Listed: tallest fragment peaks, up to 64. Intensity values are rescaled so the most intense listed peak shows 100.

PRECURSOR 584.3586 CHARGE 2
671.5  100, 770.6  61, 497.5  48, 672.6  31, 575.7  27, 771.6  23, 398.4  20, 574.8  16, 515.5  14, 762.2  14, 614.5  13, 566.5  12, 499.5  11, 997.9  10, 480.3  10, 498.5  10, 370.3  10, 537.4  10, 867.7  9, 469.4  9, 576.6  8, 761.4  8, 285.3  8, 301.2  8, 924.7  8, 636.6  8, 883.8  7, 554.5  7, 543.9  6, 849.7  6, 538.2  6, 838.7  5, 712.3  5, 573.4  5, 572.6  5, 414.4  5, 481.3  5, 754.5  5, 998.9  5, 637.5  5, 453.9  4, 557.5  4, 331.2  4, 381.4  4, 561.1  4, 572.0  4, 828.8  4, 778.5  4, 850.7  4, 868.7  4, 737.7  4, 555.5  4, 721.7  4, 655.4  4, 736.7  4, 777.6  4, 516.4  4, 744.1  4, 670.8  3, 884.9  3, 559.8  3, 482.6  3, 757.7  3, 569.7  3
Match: VANLVGVTLGPK
Reliability: 99%
PTMs: none
Theoretical neutral mass: 1166.7023 Da
Error: +0.3 ppm
Share of listed intensity explained: 72%
Backbone bonds with an ion: 9 of 11
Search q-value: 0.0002
From protein: RuBisCO large subunit-binding protein subunit beta, chloroplastic (SELMODRAFT_142800, D8R1M0)
Residues: 80-91
Neutral mass: 1166.703 Da
Stretches of unproven order: V1-A2, P11-K12
Annotation: [(285.3, "b3+"), (301.2, "y3+"), (370.3, "a4+"), (381.4, "b4-NH3+"), (398.4, "b4+"), (414.4, "y4+"), (469.4, "a5+"), (480.3, "b5-NH3+"), (497.5, "b5+"), (499.5, "y10++"), (515.5, "y5+"), (516.4, "y5+ isotope"), (537.4, "b6-NH3+"), (554.5, "b6+"), (575.7, "prec-H2O++"), (614.5, "y6+"), (636.6, "b7-NH3+"), (671.5, "y7+"), (672.6, "y7+ isotope"), (754.5, "b8+"), (770.6, "y8+"), (771.6, "y8+ isotope"), (849.7, "b9-H2O+"), (867.7, "b9+"), (868.7, "b9+ isotope"), (883.8, "y9+"), (884.9, "y9+ isotope"), (924.7, "b10+"), (997.9, "y10+"), (998.9, "y10+ isotope")]

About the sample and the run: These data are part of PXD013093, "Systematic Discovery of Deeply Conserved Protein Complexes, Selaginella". Species: Selaginella moellendorffii. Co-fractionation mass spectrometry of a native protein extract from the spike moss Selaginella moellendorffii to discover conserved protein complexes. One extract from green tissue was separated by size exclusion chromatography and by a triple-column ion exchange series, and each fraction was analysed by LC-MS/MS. Sample details: run type: fraction series; material: green tissue; extract: native protein extract, size exclusion chromatography; fraction: SEC fraction 06. enzyme=trypsin. The spectra were recorded on Orbitrap Fusion Lumos. Fragments were measured at unit resolution, so match them within 0.5 m/z.